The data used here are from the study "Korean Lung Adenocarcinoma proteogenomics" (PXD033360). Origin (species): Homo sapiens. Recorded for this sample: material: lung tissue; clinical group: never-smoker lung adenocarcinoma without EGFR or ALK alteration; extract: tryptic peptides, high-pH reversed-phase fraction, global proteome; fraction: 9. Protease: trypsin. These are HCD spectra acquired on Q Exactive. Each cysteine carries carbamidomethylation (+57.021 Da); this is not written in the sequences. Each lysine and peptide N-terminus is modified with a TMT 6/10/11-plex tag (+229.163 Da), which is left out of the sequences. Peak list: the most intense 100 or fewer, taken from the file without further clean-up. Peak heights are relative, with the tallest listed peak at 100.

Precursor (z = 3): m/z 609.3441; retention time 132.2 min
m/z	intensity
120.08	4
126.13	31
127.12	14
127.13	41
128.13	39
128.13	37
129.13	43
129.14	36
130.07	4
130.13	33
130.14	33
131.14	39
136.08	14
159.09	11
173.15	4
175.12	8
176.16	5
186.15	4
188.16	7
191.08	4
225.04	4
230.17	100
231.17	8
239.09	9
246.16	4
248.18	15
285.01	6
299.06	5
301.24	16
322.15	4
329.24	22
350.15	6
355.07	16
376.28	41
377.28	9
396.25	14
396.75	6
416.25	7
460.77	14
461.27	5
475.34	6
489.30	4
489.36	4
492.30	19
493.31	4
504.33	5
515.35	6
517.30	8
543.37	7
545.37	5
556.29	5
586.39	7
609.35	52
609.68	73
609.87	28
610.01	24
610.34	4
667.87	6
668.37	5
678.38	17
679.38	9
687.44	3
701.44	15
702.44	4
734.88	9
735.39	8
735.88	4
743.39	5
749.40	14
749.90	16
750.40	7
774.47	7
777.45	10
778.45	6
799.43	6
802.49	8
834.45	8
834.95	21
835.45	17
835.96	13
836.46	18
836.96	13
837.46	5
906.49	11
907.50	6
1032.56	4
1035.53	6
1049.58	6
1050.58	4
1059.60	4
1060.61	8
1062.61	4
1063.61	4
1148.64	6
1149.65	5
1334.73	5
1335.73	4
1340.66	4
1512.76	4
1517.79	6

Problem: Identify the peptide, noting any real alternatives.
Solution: {"VYWVEESTARK": 0.99}

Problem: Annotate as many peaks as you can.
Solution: tag ion 230.17 | precursor^3 M+1 609.68 | precursor^3 609.35 | tag reporter 129.13 | tag reporter 127.13 | y1 376.28 | tag reporter 131.14 | tag reporter 128.13 | tag reporter 128.13 | tag reporter 129.14 | tag reporter 130.14 | tag reporter 130.13 | tag reporter 126.13 | precursor^3 M+2 610.01 | b1 329.24 | b2 492.30 | b3 678.38 | y10^2 M+1 749.90 | a1 301.24 | y6^2 460.77 | y5^2 396.25 | y10^2 749.40 | Y immonium 136.08 | tag reporter 127.12 | b5 906.49 | W immonium 159.09 | b4 777.45 | b3 M+1 679.38 | y1 M+1 377.28 | tag ion M+1 231.17 | y3-NH3 586.39 | y5-NH3 774.47 | y10^2 M+2 750.40 | y5^2 M+1 396.75 | y8 1148.64 | b5 M+1 907.50 | y9^2 667.87 | b6 1035.53 | y7 1049.58 | b4 M+1 778.45 | y2-NH3 515.35 | y9 1334.73 | y8 M+1 1149.65 | y6^2 M+1 461.27 | y9^2 M+1 668.37 | y7 M+1 1050.58 | precursor^3 M+3 610.34 | y7-NH3 1032.56 | b2 M+1 493.31 | y9 M+1 1335.73 | y4-NH3 687.44

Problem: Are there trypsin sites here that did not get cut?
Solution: Missed cleavages: 1; C-terminal to R10.

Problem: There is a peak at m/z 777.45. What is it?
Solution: What appears at m/z 777.45 is b4, namely the first 4 residues (VYWV), charge 1+.

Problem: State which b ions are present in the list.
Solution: b1, b2, b3, b4, b5 and b6.